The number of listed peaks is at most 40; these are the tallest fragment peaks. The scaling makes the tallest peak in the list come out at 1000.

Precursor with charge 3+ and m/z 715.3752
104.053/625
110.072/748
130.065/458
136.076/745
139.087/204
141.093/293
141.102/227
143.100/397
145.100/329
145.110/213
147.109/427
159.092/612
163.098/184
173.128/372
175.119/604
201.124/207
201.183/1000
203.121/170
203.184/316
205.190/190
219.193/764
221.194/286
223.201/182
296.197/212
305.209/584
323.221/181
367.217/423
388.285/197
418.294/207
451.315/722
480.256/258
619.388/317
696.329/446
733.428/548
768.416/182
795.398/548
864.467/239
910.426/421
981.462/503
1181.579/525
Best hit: K[iTRAQ8plex]WNMVSLADVSEAAYR
Assignment confidence: 0.90
Competing matches: [iTRAQ8plex]-KWNMVSLADVSEAAYR (confidence 0.10)
PTMs: an iTRAQ 8-plex tag on K1
Molecular formula: C88[13C]7H150N25[15N]O28S
Calculated mass: 2143.1039 Da
Mass error: -0.1 ppm
Intensity explained: 47%
Backbone bonds with an ion: 11 of 15
Protein: Uncharacterized protein (PCOR1329_LOCUS12126, A0ABN9QI21)
Protein positions: 19-34
Peak labels under the best match:
y1	175.12
y4	480.26
y6	696.33
y7	795.40
y8	910.43
y9	981.46
y11	1181.58
b2	619.39
b3	733.43
b3²⁺	367.22
b4	864.47
b11²⁺	768.42
SL-CO internal	173.13
SL internal	201.12
immonium M	104.05
immonium Y	136.08
immonium W	159.09

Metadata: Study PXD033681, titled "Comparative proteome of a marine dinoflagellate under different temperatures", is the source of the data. Source organism: Prorocentrum donghaiense. Conditions of this sample: material: cells; medium: K medium in filtered seawater (30 psu); itraq mix: 19, 22, 25 and 28 °C, two biological replicates each. The sample was digested using trypsin. Tandem mass spectra were obtained on Q Exactive by means of HCD fragmentation.